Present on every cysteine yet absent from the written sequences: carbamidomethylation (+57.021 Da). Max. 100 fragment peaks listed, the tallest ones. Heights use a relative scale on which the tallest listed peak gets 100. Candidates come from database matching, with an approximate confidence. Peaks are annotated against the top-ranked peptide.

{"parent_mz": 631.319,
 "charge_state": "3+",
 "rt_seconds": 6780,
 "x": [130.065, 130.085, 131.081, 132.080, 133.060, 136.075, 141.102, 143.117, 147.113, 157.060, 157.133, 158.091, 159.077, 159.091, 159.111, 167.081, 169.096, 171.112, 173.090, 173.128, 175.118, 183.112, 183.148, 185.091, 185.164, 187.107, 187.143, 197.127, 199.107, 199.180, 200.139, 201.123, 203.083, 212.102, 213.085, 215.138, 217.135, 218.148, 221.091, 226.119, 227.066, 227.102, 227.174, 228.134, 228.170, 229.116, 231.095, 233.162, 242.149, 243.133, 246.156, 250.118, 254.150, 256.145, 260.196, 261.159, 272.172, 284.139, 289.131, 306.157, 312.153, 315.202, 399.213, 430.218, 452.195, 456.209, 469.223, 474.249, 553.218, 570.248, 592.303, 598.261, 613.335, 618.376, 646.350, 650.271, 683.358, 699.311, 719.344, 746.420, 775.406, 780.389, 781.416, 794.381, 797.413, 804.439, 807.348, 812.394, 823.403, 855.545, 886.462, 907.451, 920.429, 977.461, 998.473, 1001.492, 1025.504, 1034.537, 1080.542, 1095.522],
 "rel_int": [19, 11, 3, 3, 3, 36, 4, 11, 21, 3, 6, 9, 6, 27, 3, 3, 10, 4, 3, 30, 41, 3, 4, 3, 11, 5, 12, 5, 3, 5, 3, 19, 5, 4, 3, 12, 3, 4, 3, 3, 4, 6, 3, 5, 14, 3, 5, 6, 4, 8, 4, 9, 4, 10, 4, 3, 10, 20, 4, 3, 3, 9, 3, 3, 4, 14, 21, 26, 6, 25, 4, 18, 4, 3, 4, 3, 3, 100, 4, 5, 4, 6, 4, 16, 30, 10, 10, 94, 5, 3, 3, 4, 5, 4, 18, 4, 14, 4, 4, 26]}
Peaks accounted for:
y1 175.118
y2 306.157
y3 469.223
y4 598.261
y5 699.311
y6 812.394
y7 998.473
y8 1095.522
b2 228.170
b5++ 242.149
b8 797.413
b8++ 399.213
b10 1080.542
y1-NH3 158.091
y2-NH3 289.131
y3-NH3 452.195
y6-H2O 794.381
b8-NH3 780.389
int. AS-CO 131.081
int. PA-CO 141.102
int. AS 159.077
int. PA 169.096
int. LT-CO 187.143
int. LT-H2O 197.127
int. NP 212.102
int. TE-H2O 213.085
int. LT 215.138
int. TE 231.095
int. PW-CO 256.145
int. PW 284.139
int. PASAE 456.209
int. PASAEN 570.248
imm Y 136.075
imm W 159.091
Best hit: VKPASAENPWLTEYMR (99%)
Mods: none
Theoretical neutral mass: 1890.9298 Da
Share of listed intensity explained: 60%
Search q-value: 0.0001
Taxon: Mus musculus
Order taken from the database: V1-K2, P3-S5, A6-N8

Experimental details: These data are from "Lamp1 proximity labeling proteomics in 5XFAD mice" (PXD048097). Species: Mus musculus. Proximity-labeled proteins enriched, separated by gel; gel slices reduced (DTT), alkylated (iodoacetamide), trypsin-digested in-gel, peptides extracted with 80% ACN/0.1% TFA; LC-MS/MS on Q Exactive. The sample: treatment: proximity labeling with Lamp1 bait. Protein cleavage by trypsin. Data were collected with HCD fragmentation on Q Exactive.